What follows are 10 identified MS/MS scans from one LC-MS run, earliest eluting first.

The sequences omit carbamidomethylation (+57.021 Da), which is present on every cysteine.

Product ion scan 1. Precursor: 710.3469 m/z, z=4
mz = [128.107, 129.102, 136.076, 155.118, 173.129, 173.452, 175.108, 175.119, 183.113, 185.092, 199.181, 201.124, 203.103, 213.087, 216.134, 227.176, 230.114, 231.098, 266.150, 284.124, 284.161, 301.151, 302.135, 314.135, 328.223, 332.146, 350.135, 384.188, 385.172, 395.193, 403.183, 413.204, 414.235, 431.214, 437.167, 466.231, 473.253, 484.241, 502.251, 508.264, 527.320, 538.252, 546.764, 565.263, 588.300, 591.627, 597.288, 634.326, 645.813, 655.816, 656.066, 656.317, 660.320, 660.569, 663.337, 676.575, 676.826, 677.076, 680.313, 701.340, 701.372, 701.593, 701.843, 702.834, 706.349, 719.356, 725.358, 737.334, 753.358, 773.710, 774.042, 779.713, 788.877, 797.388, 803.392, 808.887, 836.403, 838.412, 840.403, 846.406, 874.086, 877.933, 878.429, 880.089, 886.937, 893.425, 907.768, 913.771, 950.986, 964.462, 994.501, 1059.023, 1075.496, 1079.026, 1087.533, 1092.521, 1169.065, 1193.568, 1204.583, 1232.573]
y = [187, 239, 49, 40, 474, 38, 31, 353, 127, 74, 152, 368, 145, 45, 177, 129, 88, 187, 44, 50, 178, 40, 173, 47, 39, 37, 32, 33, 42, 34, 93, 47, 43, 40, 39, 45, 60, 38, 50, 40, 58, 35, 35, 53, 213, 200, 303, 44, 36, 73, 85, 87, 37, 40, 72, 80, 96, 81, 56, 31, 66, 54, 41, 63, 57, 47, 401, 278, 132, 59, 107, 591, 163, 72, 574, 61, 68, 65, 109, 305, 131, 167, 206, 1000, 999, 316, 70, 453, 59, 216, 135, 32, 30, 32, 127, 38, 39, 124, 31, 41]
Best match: VTTEAYGESKPVATNDTEAGRSENRR
Probability correct: 0.99
Other candidates: none close
Share of listed intensity explained: 68%
Marked peaks: immonium Y 136.076; a2 173.129; internal-TT-CO 175.108; y1 175.119; b2-H2O 183.113; internal-TT-H2O 185.092; b2 201.124; internal-TT 203.103; internal-TE-H2O 213.087; internal-SK 216.134; internal-TE 231.098; internal-TEA-H2O 284.124; b3-H2O 284.161; internal-TEA 302.135; internal-TTE-H2O 314.135; internal-TTE 332.146; internal-YGE 350.135; internal-TTEA 403.183; b4-H2O 413.204; b4 431.214; internal-YGES 437.167; y8(2+) 473.253; b5-H2O 484.241; b5 502.251; y10(2+) 588.300; y16(3+) 591.627; y17(3+) 634.326; y11(2+) 645.813; y24(4+) 660.320; y24(4+) M+1 660.569; y18(3+) 663.337; y12(2+) 702.834; y19(3+) 706.349; y20(3+) 725.358; y13(2+) 753.358; y21(3+) 779.713; y14(2+) 788.877; y22(3+) 803.392; y15(2+) 838.412; y23(3+) 846.406; y16-H2O(2+) 877.933; y16-NH3(2+) 878.429; y24(3+) 880.089; y16(2+) 886.937; y25(3+) 913.771; y17(2+) 950.986; y18(2+) 994.501; y19(2+) 1059.023; y20-NH3(2+) 1079.026; y20(2+) 1087.533; y21(2+) 1169.065; y22(2+) 1204.583

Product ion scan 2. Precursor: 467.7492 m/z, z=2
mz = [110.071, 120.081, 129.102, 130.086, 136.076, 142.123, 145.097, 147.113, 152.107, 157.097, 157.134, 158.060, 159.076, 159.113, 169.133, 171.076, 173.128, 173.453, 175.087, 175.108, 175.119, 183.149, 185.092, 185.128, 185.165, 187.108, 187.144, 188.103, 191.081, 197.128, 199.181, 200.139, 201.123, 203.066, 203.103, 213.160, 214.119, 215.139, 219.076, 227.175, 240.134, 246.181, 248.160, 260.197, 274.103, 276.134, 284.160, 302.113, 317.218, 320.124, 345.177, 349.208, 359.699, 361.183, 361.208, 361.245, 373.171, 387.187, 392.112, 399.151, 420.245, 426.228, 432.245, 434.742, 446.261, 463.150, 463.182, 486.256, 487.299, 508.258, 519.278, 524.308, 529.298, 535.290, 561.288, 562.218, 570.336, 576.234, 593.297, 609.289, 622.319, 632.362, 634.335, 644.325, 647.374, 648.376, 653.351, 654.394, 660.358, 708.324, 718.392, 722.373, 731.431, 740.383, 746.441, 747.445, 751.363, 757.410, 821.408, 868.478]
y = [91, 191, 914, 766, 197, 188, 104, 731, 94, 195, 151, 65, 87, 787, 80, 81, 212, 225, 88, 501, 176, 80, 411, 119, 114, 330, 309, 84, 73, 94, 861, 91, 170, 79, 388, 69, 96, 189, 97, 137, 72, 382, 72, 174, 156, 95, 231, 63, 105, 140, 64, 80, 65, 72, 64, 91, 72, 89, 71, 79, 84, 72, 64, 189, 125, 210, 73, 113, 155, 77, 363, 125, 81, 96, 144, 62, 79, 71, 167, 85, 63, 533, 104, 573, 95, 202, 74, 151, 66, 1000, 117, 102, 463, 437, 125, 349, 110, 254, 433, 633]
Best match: LLDM(+15.99)EAVK
Probability correct: 0.99
Other candidates: none close
Share of listed intensity explained: 34%
Marked peaks: y1-H2O 129.102; y1-NH3 130.086; y1 147.113; a2 199.181; b2 227.175; y2 246.181; y3 317.218; internal-DM(+15.99)E 392.112; y4 446.261; internal-DM(+15.99)EA 463.150; y5-CH4SO 529.298; y5 593.297; y6-CH4SO 644.325; y6 708.324; y7-CH4SO 757.410; y7 821.408

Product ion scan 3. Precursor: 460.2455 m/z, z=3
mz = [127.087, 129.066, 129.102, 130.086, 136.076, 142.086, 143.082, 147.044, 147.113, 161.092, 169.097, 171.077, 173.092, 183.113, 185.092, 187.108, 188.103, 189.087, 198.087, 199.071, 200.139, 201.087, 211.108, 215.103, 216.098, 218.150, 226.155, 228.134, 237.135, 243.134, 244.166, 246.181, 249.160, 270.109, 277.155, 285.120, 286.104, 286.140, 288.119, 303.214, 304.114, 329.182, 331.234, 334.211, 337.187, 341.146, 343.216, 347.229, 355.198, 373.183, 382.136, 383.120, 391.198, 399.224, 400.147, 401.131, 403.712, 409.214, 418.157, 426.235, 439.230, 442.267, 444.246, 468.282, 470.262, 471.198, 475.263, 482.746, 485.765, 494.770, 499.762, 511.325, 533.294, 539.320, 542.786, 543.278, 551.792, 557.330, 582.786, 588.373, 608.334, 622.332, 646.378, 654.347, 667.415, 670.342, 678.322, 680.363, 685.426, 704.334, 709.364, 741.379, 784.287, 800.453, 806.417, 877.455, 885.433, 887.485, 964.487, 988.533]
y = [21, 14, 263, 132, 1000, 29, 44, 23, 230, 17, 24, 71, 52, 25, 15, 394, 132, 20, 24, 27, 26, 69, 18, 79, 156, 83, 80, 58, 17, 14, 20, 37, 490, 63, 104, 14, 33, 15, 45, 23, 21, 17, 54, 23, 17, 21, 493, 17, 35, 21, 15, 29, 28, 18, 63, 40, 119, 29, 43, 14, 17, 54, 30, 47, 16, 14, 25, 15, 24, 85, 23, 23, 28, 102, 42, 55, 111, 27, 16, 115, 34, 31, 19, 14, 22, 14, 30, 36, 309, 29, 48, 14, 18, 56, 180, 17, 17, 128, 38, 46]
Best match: YLNTSDPKELAK
Probability correct: 0.99
Other candidates: none close
Share of listed intensity explained: 70%
Marked peaks: y1-H2O 129.102; y1-NH3 130.086; immonium Y 136.076; y1 147.113; internal-TS-CO 161.092; internal-TS-H2O 171.077; internal-NT-CO 188.103; internal-TS 189.087; internal-NT-H2O 198.087; y2-H2O 200.139; internal-NT 216.098; y2 218.150; internal-PK 226.155; internal-LN 228.134; internal-EL 243.134; a2 249.160; b2 277.155; internal-TSD-H2O 286.104; internal-TSD 304.114; internal-LNT 329.182; y3 331.234; y6-H2O(2+) 334.211; internal-PKE-H2O 337.187; y6(2+) 343.216; internal-PKE 355.198; b3 391.198; internal-NTSD 418.157; y4-H2O 442.267; y8(2+) 444.246; internal-PKEL 468.282; y9-H2O(2+) 485.765; y9(2+) 494.770; internal-PKELA 539.320; y10-H2O(2+) 542.786; y10-NH3(2+) 543.278; y10(2+) 551.792; y5 588.373; y11(2+) 608.334; y6-H2O 667.415; y6 685.426; y7 800.453; y8 887.485; y9 988.533

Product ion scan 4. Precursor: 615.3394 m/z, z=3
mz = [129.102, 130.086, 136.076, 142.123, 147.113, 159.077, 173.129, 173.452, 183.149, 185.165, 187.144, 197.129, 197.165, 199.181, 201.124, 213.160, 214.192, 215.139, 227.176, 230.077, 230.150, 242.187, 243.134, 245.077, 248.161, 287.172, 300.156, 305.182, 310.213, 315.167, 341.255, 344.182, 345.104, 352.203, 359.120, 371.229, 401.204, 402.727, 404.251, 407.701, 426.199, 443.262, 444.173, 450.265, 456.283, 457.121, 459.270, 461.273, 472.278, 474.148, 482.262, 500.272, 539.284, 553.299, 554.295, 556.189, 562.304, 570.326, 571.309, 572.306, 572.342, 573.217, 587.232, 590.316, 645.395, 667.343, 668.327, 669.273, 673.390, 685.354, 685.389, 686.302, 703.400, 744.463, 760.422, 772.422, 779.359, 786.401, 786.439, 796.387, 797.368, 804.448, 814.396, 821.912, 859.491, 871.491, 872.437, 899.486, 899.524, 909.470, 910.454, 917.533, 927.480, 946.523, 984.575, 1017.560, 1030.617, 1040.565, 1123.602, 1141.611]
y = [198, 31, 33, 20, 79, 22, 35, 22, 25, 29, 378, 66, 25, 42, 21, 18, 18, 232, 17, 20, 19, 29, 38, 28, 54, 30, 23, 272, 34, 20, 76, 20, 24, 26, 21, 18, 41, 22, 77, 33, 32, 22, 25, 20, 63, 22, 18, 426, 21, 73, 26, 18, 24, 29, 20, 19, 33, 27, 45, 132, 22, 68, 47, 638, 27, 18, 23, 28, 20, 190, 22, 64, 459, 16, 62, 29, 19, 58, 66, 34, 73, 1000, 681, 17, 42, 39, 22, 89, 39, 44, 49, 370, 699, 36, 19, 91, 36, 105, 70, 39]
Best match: KIVDNDEIITIEGVGTK
Probability correct: 0.99
Other candidates: none close
Share of listed intensity explained: 88%
Marked peaks: y1-H2O 129.102; y1-NH3 130.086; y1 147.113; internal-GT 159.077; internal-IV-CO 185.165; internal-IT-CO 187.144; internal-IT-H2O 197.129; internal-II-CO 199.181; internal-IV 213.160; a2 214.192; internal-IT 215.139; internal-II 227.176; internal-DN 230.077; y2-H2O 230.150; b2 242.187; internal-EI 243.134; internal-DE 245.077; y2 248.161; y3-H2O 287.172; internal-IEG 300.156; y3 305.182; internal-GVGT 315.167; b3 341.255; internal-TIE 344.182; internal-DND 345.104; y7(2+) 352.203; internal-NDE 359.120; internal-TIEG 401.204; y8(2+) 402.727; y4 404.251; b7(2+) 407.701; y5-H2O 443.262; internal-VDND 444.173; y9-H2O(2+) 450.265; b4 456.283; y9(2+) 459.270; y5 461.273; internal-DNDE 474.148; b5-NH3 553.299; b10-H2O(2+) 562.304; b5 570.326; b10(2+) 571.309; y6-H2O 572.306; y6 590.316; b6-H2O 667.343; b6-NH3 668.327; b6 685.354; y7-H2O 685.389; y7 703.400; a7 786.401; y8-H2O 786.439; b7-H2O 796.387; b7-NH3 797.368; y8 804.448; b7 814.396; a8 899.486; y9-H2O 899.524; b8-H2O 909.470; b8-NH3 910.454; y9 917.533; b8 927.480; y10 1030.617; b9 1040.565; b10-H2O 1123.602; b10 1141.611

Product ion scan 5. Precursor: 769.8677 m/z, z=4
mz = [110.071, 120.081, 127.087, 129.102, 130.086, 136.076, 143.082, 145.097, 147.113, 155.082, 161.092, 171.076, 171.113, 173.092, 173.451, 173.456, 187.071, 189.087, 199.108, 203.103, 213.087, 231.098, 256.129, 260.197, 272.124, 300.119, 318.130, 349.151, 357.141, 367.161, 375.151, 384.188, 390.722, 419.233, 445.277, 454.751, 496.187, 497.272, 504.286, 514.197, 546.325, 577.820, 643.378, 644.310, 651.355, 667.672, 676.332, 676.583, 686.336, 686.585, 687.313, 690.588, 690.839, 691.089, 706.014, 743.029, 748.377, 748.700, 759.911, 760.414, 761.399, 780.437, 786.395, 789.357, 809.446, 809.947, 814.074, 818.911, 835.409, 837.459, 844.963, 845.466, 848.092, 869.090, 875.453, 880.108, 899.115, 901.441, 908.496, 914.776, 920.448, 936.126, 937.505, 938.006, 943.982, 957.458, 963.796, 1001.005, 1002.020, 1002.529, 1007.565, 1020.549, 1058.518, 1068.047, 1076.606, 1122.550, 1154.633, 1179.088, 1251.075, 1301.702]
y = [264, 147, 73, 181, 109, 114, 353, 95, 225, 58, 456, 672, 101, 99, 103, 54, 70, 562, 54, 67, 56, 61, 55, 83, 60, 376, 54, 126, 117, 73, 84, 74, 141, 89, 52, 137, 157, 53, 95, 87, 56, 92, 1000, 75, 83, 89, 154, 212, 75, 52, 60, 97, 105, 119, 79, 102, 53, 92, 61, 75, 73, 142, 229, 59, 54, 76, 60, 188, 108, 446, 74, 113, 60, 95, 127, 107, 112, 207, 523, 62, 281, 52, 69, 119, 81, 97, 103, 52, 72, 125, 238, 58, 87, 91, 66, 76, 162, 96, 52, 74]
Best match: STEGPTM(+15.99)LQDNHIDGYFFVAGHPTANIK
Probability correct: 0.99
Other candidates: none close
Share of listed intensity explained: 73%
Marked peaks: immonium H 110.071; immonium F 120.081; internal-GP-CO 127.087; y1-H2O 129.102; y1-NH3 130.086; immonium Y 136.076; internal-TA-CO 145.097; y1 147.113; internal-GP 155.082; a2 161.092; b2-H2O 171.076; internal-VA 171.113; internal-TA 173.092; internal-EG 187.071; b2 189.087; internal-PT 199.108; internal-TE-CO 203.103; internal-TE-H2O 213.087; internal-TE 231.098; internal-GPT 256.129; y2 260.197; b3-H2O 300.119; b3 318.130; b4-H2O 357.141; b4 375.151; internal-PTAN 384.188; y7(2+) 390.722; y8(2+) 419.233; y4 445.277; y9(2+) 454.751; internal-PTANI 497.272; y10(2+) 504.286; y5 546.325; y11(2+) 577.820; y6 643.378; y12(2+) 651.355; y18(3+) 667.672; y25(4+) 690.588; y25(4+) M+1 690.839; y25(4+) M+2 691.089; y19(3+) 706.014; y20(3+) 748.700; y14(2+) 761.399; y7 780.437; y21(3+) 786.395; y15(2+) 818.911; y22(3+) 835.409; y8 837.459; y23(3+) 869.090; y16(2+) 875.453; y24(3+) 901.441; y9 908.496; y25(3+) 920.448; y17(2+) 943.982; y18(2+) 1001.005; y10 1007.565; y19(2+) 1058.518; y20(2+) 1122.550; y11 1154.633; y21(2+) 1179.088; y12 1301.702

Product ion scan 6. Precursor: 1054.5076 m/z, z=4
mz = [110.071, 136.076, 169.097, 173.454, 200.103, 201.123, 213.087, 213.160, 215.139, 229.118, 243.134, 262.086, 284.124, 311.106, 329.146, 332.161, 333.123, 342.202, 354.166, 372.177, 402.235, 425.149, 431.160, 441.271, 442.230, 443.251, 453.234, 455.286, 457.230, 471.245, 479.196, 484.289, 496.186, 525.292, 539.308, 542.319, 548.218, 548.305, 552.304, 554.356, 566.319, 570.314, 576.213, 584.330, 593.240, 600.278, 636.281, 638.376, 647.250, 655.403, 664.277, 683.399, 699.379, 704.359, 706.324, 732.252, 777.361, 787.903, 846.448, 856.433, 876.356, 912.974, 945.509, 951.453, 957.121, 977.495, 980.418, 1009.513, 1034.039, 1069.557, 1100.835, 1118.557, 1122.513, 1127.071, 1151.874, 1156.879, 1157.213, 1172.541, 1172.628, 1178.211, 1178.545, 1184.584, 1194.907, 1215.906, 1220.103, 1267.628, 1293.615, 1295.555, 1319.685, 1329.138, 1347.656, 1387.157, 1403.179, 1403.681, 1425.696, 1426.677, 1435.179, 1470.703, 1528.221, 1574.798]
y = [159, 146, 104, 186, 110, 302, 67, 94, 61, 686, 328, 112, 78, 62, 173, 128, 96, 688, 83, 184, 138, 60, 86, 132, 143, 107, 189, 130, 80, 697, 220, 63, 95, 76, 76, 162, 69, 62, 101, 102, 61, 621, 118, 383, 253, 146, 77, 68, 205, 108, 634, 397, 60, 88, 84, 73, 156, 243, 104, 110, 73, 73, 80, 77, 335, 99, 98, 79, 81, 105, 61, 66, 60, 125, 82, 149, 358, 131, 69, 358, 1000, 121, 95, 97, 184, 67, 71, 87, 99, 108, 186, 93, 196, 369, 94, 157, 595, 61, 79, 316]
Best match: VELEVLPAYM(+15.99)NAPDAM(+15.99)ADDAIEIHPGTPNVYFTNHISK
Probability correct: 0.99
Other candidates: none close
Share of listed intensity explained: 72%
Marked peaks: immonium H 110.071; immonium Y 136.076; internal-PA 169.097; a2 201.123; internal-PD 213.087; internal-VL 213.160; internal-EL-CO 215.139; b2 229.118; internal-EL 243.134; internal-M(+15.99)N 262.086; internal-APD 284.124; internal-YM(+15.99) 311.106; internal-PAY 332.161; internal-M(+15.99)NA 333.123; b3 342.202; internal-ELE-H2O 354.166; internal-ELE 372.177; internal-YM(+15.99)N 425.149; internal-PDAM(+15.99) 431.160; a4 443.251; b4-H2O 453.234; internal-LEVL 455.286; b4 471.245; internal-PAYM(+15.99) 479.196; y4 484.289; internal-AYM(+15.99)N 496.186; a5 542.319; b5-H2O 552.304; b5 570.314; internal-PAYM(+15.99)N 593.240; a6 655.403; internal-PAYM(+15.99)NA 664.277; b6 683.399; y6 699.379; y14(2+) 787.903; y7 846.448; y15(2+) 856.433; y16(2+) 912.974; y26(3+) 957.121; y17(2+) 977.495; y8 1009.513; y18(2+) 1034.039; y19(2+) 1069.557; y20-NH3(2+) 1118.557; y20(2+) 1127.071; y32(3+) 1178.211; y32(3+) M+1 1178.545; y21(2+) 1184.584; y33(3+) 1215.906; y22(2+) 1220.103; y23(2+) 1293.615; y11 1319.685; y24(2+) 1329.138; y26-CH4SO(2+) 1403.179; y26-CH4SO(2+) M+1 1403.681; y26(2+) 1435.179; y27(2+) 1470.703; y14 1574.798

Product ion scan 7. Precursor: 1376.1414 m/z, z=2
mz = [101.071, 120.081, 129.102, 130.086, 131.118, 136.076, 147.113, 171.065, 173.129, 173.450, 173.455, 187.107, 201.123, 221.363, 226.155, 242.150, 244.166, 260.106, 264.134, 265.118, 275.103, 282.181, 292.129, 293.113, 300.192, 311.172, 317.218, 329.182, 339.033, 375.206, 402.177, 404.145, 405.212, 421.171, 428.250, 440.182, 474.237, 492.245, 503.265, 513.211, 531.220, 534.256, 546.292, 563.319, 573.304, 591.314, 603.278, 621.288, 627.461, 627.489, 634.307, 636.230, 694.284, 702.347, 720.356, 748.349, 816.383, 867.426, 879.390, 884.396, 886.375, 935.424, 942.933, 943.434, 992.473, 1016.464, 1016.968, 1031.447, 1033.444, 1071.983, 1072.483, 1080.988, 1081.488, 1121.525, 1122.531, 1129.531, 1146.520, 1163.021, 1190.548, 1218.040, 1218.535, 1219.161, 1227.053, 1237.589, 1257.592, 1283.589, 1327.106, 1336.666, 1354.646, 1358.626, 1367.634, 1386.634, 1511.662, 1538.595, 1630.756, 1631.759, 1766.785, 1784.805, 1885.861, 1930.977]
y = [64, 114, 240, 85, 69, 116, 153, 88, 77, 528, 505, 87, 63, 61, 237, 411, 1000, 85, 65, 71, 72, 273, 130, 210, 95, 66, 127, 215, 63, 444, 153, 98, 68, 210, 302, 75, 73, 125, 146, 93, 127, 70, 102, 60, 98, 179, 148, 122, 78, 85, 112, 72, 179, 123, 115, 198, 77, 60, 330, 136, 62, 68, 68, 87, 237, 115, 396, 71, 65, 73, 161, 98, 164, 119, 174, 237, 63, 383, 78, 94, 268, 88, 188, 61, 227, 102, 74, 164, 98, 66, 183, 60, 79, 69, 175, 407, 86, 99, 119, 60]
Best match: VSIQYEFTH(+15.99)PFEQHLMNMQMPK
Probability correct: 0.99
Other candidates: none close
Share of listed intensity explained: 54%
Marked peaks: immonium Q 101.071; immonium F 120.081; y1-H2O 129.102; y1-NH3 130.086; immonium Y 136.076; y1 147.113; b2 187.107; y2-H2O 226.155; y2 244.166; b3-H2O 282.181; b3 300.192; internal-SIQ-H2O 311.172; internal-SIQ 329.182; y3 375.206; internal-FTH(+15.99) 402.177; internal-IQY 405.212; internal-QYE 421.171; b4 428.250; internal-YEF 440.182; internal-SIQY 492.245; y4 503.265; internal-EFTH(+15.99) 531.220; internal-IQYE 534.256; a5 563.319; b5-H2O 573.304; b5 591.314; y5 634.307; b6-H2O 702.347; b6 720.356; y6 748.349; b7 867.426; y7 879.390; y15(2+) 942.933; y15(2+) M+1 943.434; y8 992.473; y16(2+) 1016.464; y17-H2O(2+) 1071.983; y17-NH3(2+) 1072.483; y17(2+) 1080.988; y17(2+) M+1 1081.488; b9 1121.525; y9 1129.531; y19-NH3(2+) 1218.040; y19-NH3(2+) M+1 1218.535; y10 1257.592; precursor-NH3(2+) 1367.634; y11 1386.634; y13 1630.756; y14-NH3 1766.785

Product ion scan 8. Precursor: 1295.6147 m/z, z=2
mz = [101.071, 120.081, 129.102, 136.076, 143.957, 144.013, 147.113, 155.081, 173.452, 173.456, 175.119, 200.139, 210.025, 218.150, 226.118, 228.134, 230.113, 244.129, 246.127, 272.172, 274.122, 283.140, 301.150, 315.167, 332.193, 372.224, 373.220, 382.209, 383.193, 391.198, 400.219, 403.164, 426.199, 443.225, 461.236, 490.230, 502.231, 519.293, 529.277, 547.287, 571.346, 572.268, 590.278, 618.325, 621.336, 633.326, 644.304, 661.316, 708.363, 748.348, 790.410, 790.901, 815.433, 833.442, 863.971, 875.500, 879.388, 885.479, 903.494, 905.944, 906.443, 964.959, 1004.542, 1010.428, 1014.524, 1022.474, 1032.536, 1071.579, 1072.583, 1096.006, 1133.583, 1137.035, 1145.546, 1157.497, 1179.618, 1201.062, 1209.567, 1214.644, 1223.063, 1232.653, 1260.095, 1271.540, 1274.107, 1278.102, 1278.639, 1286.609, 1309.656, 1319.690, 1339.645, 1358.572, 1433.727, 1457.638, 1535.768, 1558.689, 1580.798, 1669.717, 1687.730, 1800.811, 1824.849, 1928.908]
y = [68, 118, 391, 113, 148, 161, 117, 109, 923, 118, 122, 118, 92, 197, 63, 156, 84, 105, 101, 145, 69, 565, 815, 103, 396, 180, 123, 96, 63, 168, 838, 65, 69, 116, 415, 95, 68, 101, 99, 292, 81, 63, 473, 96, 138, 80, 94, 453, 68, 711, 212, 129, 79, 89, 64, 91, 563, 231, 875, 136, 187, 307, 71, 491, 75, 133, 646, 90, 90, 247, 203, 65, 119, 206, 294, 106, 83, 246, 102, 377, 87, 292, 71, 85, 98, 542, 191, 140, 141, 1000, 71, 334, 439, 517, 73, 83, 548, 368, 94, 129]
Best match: ATQVFDKLETVSNFMMSAEENAK
Probability correct: 0.99
Other candidates: none close
Share of listed intensity explained: 78%
Marked peaks: immonium Q 101.071; immonium F 120.081; y1-H2O 129.102; y1 147.113; b2-H2O 155.081; y2-H2O 200.139; y2 218.150; internal-QV 228.134; internal-TQ 230.113; internal-DK 244.129; b3-H2O 283.140; b3 301.150; y3-NH3 315.167; y3 332.193; a4 372.224; b4-H2O 382.209; b4-NH3 383.193; internal-FDK 391.198; b4 400.219; y4-H2O 443.225; y4 461.236; internal-QVFD 490.230; a5 519.293; b5-H2O 529.277; b5 547.287; y5-H2O 572.268; y5 590.278; b6-H2O 644.304; y6 661.316; b13-H2O(2+) 708.363; y7 748.348; b7 790.410; b14(2+) 790.901; a8 875.500; y8 879.388; b8-H2O 885.479; b8 903.494; y17(2+) 964.959; a9 1004.542; y9 1010.428; b9-H2O 1014.524; y18(2+) 1022.474; b9 1032.536; y19(2+) 1096.006; b10 1133.583; y20-NH3(2+) 1137.035; y20(2+) 1145.546; y10 1157.497; y21-NH3(2+) 1201.062; y21(2+) 1209.567; b11-H2O 1214.644; b11 1232.653; y22(2+) 1260.095; y11 1271.540; precursor-H2O(2+) 1286.609; b12 1319.690; y12 1358.572; b13 1433.727; y13 1457.638; y14 1558.689; b14 1580.798; y15-H2O 1669.717; y15 1687.730; y16 1800.811; y17 1928.908
Probable co-eluting peptide: CIECGFCEPVCPSNFLTFTPR, 2+, precursor 1296.06. Ions: y1 175.119; y2 272.172; b2 274.122; y3 373.220; b3 403.164; y5 621.336; y10 1179.618; y11 1339.645; y13 1535.768; y15 1824.849

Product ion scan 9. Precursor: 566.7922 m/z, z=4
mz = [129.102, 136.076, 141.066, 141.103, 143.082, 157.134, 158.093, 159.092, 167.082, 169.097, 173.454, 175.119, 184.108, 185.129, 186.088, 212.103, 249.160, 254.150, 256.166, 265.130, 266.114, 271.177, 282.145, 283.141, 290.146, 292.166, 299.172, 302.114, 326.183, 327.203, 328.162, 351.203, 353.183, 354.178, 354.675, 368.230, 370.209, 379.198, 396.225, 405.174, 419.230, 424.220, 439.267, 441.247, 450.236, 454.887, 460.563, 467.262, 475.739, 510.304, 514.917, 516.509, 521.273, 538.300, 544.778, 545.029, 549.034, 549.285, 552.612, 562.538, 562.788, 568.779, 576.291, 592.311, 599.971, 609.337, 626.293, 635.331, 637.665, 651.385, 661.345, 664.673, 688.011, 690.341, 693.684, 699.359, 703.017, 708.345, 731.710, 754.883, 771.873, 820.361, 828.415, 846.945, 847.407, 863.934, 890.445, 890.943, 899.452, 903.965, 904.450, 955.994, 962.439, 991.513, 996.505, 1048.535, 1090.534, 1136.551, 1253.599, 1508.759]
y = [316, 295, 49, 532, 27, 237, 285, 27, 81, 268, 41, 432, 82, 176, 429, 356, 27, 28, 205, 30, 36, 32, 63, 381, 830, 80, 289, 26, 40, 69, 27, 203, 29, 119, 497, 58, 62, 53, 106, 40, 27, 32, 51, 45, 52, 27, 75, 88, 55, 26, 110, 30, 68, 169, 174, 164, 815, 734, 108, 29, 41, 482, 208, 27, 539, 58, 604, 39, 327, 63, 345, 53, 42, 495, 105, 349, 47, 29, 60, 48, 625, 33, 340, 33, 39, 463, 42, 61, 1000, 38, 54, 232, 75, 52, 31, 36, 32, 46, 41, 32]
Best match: APNAIAALYKDWIEFRDDR
Probability correct: 0.99
Other candidates: none close
Share of listed intensity explained: 87%
Marked peaks: immonium Y 136.076; a2 141.103; internal-AA 143.082; internal-AI-CO 157.134; y1-NH3 158.093; immonium W 159.092; b2 169.097; y1 175.119; internal-PN-CO 184.108; internal-AI 185.129; internal-NA 186.088; internal-PN 212.103; internal-AIA 256.166; b3-H2O 265.130; b3-NH3 266.114; b3 283.141; y2 290.146; internal-YK 292.166; internal-NAI 299.172; internal-DW 302.114; a4 326.183; internal-AIAA 327.203; b4 354.178; y5(2+) 354.675; internal-NAIA 370.209; internal-PNAI 396.225; y3 405.174; internal-AALY 419.230; a5 439.267; b5-NH3 450.236; y10(3+) 460.563; b5 467.262; y7(2+) 475.739; a6 510.304; y11(3+) 514.917; b6-NH3 521.273; b6 538.300; y18(4+) 549.034; y18(4+) M+1 549.285; y12(3+) 552.612; precursor-NH3(4+) 562.538; precursor-NH3(4+) M+1 562.788; y8(2+) 568.779; y13(3+) 576.291; b7-NH3 592.311; y14(3+) 599.971; b7 609.337; y9(2+) 626.293; y15(3+) 637.665; y16(3+) 661.345; y10(2+) 690.341; y17(3+) 699.359; y5 708.345; y18(3+) 731.710; y11(2+) 771.873; y6-NH3 820.361; y12(2+) 828.415; y13(2+) 863.934; y14-H2O(2+) 890.445; y14-NH3(2+) 890.943; y14(2+) 899.452; y15(2+) 955.994; y16(2+) 991.513; y17(2+) 1048.535; y8 1136.551

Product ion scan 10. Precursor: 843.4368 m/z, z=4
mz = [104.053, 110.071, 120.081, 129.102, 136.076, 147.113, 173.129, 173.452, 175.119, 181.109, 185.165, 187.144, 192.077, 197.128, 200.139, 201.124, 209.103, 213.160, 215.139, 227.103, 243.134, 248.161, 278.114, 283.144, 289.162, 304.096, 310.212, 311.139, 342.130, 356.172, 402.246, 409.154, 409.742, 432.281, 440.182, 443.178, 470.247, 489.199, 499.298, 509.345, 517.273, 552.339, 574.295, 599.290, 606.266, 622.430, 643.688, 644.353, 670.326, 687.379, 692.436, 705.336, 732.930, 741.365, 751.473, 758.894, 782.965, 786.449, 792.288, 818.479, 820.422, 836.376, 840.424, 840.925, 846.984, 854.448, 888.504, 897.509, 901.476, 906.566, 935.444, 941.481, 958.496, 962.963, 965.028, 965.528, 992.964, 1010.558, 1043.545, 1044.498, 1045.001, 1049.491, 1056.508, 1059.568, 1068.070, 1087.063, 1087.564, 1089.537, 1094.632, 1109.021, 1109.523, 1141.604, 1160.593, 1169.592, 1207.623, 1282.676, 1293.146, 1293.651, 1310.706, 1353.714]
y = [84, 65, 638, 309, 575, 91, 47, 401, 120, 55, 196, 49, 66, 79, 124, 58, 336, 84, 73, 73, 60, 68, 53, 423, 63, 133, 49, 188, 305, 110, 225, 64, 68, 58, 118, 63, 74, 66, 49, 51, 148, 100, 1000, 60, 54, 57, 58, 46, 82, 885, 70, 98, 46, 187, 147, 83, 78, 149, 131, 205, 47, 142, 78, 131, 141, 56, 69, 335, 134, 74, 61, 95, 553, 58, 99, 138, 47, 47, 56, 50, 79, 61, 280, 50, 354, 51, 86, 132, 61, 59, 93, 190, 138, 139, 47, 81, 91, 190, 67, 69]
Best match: AKPVILEPIM(+15.99)KVEVETPEDFMGDVIGDLNR
Probability correct: 0.99
Other candidates: none close
Share of listed intensity explained: 51%
Marked peaks: immonium M 104.053; immonium F 120.081; y1 175.119; internal-VI-CO 185.165; internal-PV 197.128; b2 200.139; internal-VI 213.160; internal-LE-CO 215.139; internal-EP 227.103; internal-LE 243.134; y2 289.162; internal-MGD 304.096; internal-PVI 310.212; internal-PED 342.130; y3 402.246; internal-TPED 443.178; internal-PEDF 489.199; b5 509.345; y4 517.273; internal-PVILE 552.339; y5 574.295; b6 622.430; y6 687.379; b13(2+) 732.930; b7 751.473; y7 786.449; b15(2+) 846.984; b16-H2O(2+) 888.504; b16(2+) 897.509; y8 901.476; y9 958.496; b18(2+) 1010.558; b19(2+) 1068.070; y10 1089.537; b20(2+) 1141.604; b23(2+) 1293.146; b23(2+) M+1 1293.651

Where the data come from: The study's record names Sulfurospirillum multivorans and Sulfurospirillum cavolei NBRC 109482. Sample details: material: cells; extract: crude extract, short SDS gel cleanup. Protein digestion was performed with trypsin. These are HCD spectra acquired on Orbitrap Fusion.